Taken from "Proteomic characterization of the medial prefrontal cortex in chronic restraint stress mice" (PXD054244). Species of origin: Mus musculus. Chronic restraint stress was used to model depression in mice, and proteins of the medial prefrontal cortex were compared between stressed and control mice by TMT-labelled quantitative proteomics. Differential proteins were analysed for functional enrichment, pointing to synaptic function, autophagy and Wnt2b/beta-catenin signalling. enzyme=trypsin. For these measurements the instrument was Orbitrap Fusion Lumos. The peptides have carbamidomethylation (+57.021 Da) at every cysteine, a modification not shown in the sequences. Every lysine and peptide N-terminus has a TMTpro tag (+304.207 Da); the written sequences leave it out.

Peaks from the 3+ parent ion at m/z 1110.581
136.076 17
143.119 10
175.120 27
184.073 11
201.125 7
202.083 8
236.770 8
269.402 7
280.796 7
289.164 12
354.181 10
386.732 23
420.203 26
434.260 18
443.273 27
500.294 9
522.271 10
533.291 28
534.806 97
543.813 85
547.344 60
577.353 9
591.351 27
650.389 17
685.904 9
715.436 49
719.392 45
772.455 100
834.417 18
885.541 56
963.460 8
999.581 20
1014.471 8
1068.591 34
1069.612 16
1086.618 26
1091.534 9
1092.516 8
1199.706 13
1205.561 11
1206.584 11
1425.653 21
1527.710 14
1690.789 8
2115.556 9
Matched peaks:
175.120: y1 +R
289.164: y2 +N
420.203: y3 +M
533.291: y4 +I
719.392: y6 +SV
834.417: y7 +D
963.460: y8 +E
1205.561: y10 +NQ
1425.653: y12 +GY
434.260: b1 +E
547.344: b2 +L
715.436: b4 +PA
772.455: b5 +G
885.541: b6 +I
999.581: b7 +N
1086.618: b8 +S
1199.706: b9 +I
184.073: NS-18 internal
201.125: SI internal
202.083: NS internal
136.076: immonium Y
Hits:
1. ELPAGINSIVAIASYTGYNQEDSVIMNR (99%)
Formula: C139[13C]7H234N36[15N]2O48S
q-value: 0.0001
Order taken from the database: P3-A4, V10-T16, G17-Y18, N19-Q20, S23-V24